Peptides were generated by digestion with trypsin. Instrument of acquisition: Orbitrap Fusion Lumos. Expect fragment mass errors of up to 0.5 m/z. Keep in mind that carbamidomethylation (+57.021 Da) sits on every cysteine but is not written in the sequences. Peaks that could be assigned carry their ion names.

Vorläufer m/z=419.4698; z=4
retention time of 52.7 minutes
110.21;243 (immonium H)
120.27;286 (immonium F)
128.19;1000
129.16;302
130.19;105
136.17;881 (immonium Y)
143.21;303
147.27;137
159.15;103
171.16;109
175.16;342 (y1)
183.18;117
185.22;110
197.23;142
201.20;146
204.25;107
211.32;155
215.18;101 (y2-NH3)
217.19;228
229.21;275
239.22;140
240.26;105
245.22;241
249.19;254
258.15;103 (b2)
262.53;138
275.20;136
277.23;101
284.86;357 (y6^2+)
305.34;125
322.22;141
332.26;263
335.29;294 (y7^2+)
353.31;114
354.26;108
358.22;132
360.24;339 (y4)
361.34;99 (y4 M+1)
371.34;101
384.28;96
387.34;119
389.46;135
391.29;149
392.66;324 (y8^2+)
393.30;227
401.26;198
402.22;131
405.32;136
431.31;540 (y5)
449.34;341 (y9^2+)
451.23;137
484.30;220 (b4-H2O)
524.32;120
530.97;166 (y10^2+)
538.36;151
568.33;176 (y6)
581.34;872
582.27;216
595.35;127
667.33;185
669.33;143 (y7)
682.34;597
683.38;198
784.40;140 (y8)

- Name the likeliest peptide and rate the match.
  {"EKPFLYLDTHAGAGR": 0.99}

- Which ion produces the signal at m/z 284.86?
  m/z 284.86, ion y6^2+, the last 6 residues (HAGAGR), charge 2+.

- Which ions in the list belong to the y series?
  y1, y4, y5, y6, y7, y8, y9 and y10.

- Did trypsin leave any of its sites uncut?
  It has none.

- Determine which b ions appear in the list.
  b2.